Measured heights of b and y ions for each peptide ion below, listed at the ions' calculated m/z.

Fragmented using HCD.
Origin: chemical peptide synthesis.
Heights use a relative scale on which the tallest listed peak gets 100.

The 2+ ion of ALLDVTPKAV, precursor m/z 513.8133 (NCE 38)
118.0863 : 3 "y1"
185.1284 : 57 "b2"
189.1234 : 3 "y2"
298.2125 : 2 "b3"
317.2183 : 21 "y3"
413.2395 : 5 "b4"
414.2711 : 100 "y4"
512.3079 : 1 "b5"
515.3188 : 20 "y5"
614.3872 : 6 "y6"
729.4141 : 15 "y7"
842.4982 : 7 "y8"

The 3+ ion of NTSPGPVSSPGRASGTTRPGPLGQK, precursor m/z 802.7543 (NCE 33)
147.1128 : 2 "y1"
216.0979 : 36 "b2"
303.1299 : 5 "b3"
696.4039 : 6 "y7"
790.4368 : 7 "y16 2+"
833.9528 : 8 "y17 2+"
877.4688 : 22 "y18 2+"
927.0031 : 6 "y19 2+"
975.5294 : 23 "y20 2+"
1004.0402 : 37 "y21 2+"
1038.0350 : 2 "b22 2+"
1052.5665 : 100 "y22 2+"
1096.0825 : 22 "y23 2+"
1198.6538 : 2 "y12"

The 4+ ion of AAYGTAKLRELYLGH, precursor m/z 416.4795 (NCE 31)
143.0815 : 21 "b2"
156.0768 : 100 "y1"
213.0982 : 56 "y2"
326.1823 : 15 "y3"
376.8890 : 1 "y9 3+"
400.5680 : 2 "y10 3+"
434.2506 : 13 "y11 3+"
444.2403 : 3 "y7 2+"
453.2578 : 33 "y12 3+"
489.2456 : 9 "y4"
500.7823 : 15 "y8 2+"
507.6122 : 60 "y13 3+"
531.2905 : 14 "b10 2+"
531.2912 : 14 "y14 3+"
564.8298 : 19 "y9 2+"
587.8326 : 1 "b11 2+"
600.3484 : 28 "y10 2+"
602.3297 : 5 "y5"
650.8723 : 23 "y11 2+"
679.3830 : 92 "y12 2+"
731.3723 : 2 "y6"
760.9146 : 7 "y13 2+"
887.4734 : 2 "y7"
1000.5574 : 4 "y8"
1128.6523 : 2 "y9"
1199.6896 : 1 "y10"

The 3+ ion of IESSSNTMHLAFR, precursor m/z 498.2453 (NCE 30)
175.1190 : 10 "y1"
243.1339 : 32 "b2"
322.1874 : 17 "y2"
330.1660 : 1 "b3"
387.7076 : 3 "y6 2+"
393.2245 : 27 "y3"
438.2314 : 5 "y7 2+"
495.2529 : 10 "y8 2+"
506.3085 : 26 "y4"
538.7689 : 29 "y9 2+"
582.2849 : 27 "y10 2+"
625.8010 : 100 "y11 2+"
643.3674 : 46 "y5"
690.3223 : 33 "y12 2+"
774.4080 : 27 "y6"
875.4556 : 21 "y7"
987.4200 : 1 "b9"
989.4985 : 12 "y8"
1076.5305 : 11 "y9"
1163.5626 : 3 "y10"

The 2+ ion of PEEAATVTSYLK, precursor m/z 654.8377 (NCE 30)
147.1128 : 29 "y1"
227.1026 : 100 "b2"
260.1969 : 15 "y2"
356.1452 : 53 "b3"
423.2602 : 9 "y3"
427.1823 : 30 "b4"
498.2195 : 13 "b5"
510.2922 : 14 "y4"
599.2672 : 4 "b6"
611.3399 : 23 "y5"
698.3356 : 2 "b7"
710.4083 : 15 "y6"
799.3832 : 2 "b8"
811.4560 : 36 "y7"
882.4931 : 31 "y8"
953.5302 : 30 "y9"
1082.5729 : 53 "y10"
1211.6154 : 26 "y11"

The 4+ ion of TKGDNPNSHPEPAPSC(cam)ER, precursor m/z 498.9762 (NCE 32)
175.1190 : 8 "y1"
230.1499 : 10 "b2"
304.1616 : 2 "y2"
324.6421 : 46 "y5 2+"
402.1983 : 2 "b4"
464.1922 : 14 "y3"
476.2176 : 7 "b9 2+"
516.2413 : 9 "b5"
524.7440 : 2 "b10 2+"
551.2242 : 45 "y4"
589.2653 : 100 "b11 2+"
590.2642 : 20 "y10 2+"
637.7916 : 9 "b12 2+"
648.2770 : 89 "y5"
673.3102 : 23 "b13 2+"
727.3369 : 2 "b7"
951.4279 : 11 "b9"

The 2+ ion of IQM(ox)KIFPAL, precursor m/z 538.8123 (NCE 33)
132.1019 : 89 "y1"
203.1390 : 21 "y2"
242.1499 : 35 "b2"
300.1918 : 100 "y3"
389.2200 : 16 "b6 2+"
447.2602 : 29 "y4"
473.2650 : 20 "b8 2+"
630.3643 : 15 "b5"
688.4392 : 14 "y6"
777.4327 : 38 "b6"
835.4746 : 49 "y7"
945.5226 : 21 "b8"
963.5332 : 18 "y8"

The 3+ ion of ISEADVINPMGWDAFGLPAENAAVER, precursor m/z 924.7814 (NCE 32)
175.1190 : 6 "y1"
201.1234 : 2 "b2"
304.1616 : 3 "y2"
330.1660 : 1 "b3"
401.2031 : 1 "b4"
403.2299 : 2 "y3"
474.2671 : 3 "y4"
478.7434 : 25 "y9 2+"
516.2300 : 4 "b5"
535.2855 : 1 "y10 2+"
545.3042 : 3 "y5"
615.2985 : 8 "b6"
659.3471 : 7 "y6"
728.3825 : 5 "b7"
730.3624 : 1 "y14 2+"
788.3897 : 8 "y7"
842.4254 : 7 "b8"
859.4268 : 8 "y8"
956.4796 : 100 "y9"
965.9595 : 1 "y18 2+"
1069.5636 : 4 "y10"
1126.5851 : 17 "y11"
1273.6536 : 5 "y12"
1344.6907 : 3 "y13"
1428.6464 : 1 "b13"
1459.7175 : 2 "y14"
1499.6835 : 2 "b14"
1702.8184 : 1 "y16"
1703.7734 : 2 "b16"

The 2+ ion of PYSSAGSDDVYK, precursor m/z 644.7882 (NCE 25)
147.1128 : 12 "y1"
261.1234 : 51 "b2"
310.1761 : 12 "y2"
348.1554 : 22 "b3"
409.2445 : 5 "y3"
435.1874 : 5 "b4"
506.2245 : 8 "b5"
524.2715 : 7 "y4"
596.2618 : 6 "y11 2+"
639.2985 : 11 "y5"
726.3304 : 8 "y6"
783.3519 : 33 "y7"
854.3890 : 16 "y8"
880.3319 : 6 "b9"
941.4211 : 22 "y9"
979.4003 : 4 "b10"
1028.4531 : 100 "y10"
1142.4636 : 4 "b11"
1191.5165 : 24 "y11"

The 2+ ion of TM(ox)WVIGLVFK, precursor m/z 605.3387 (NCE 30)
147.1128 : 43 "y1"
249.0903 : 37 "b2"
294.1812 : 14 "y2"
435.1697 : 10 "b3"
554.8148 : 7 "y9 2+"
563.3552 : 28 "y5"
676.4392 : 45 "y6"
775.5076 : 35 "y7"
961.5870 : 100 "y8"

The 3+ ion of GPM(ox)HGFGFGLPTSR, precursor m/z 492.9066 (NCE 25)
155.0815 : 1 "b2"
175.1190 : 1 "y1"
230.6293 : 42 "y4 2+"
262.1510 : 1 "y2"
287.1714 : 2 "y5 2+"
322.1365 : 1 "b6 2+"
350.6472 : 1 "b7 2+"
363.1987 : 4 "y3"
389.2163 : 1 "y7 2+"
424.1814 : 4 "b8 2+"
452.6922 : 8 "b9 2+"
460.2514 : 100 "y4"
509.2342 : 10 "b10 2+"
573.3355 : 3 "y5"
630.3569 : 12 "y6"
643.2657 : 2 "b6"
700.2872 : 3 "b7"
710.3455 : 1 "y13 2+"
777.4254 : 1 "y7"
834.4468 : 1 "y8"
847.3556 : 3 "b8"
904.3770 : 16 "b9"
1017.4611 : 8 "b10"